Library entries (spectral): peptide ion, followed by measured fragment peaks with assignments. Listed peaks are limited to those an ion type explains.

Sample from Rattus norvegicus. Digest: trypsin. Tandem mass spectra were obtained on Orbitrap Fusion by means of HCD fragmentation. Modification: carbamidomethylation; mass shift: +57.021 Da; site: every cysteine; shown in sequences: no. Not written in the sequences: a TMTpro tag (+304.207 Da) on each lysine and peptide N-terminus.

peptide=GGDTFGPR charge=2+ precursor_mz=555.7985
120.081=134 = F immonium
157.109=34 = y1-H2O
158.093=202 = y1-NH3
175.119=999 = y1
255.146=252 = y2-NH3
272.172=113 = y2
305.215=158 = tag ion
312.167=302 = y3-NH3
329.194=87 = y3
419.258=33 = b2
459.236=30 = y4-NH3
476.263=100 = y4
534.286=225 = b3
577.311=653 = y5
617.323=28 = b4-H2O
635.334=137 = b4
675.312=30 = y6-NH3
839.422=28 = b6
Reliability: 0.99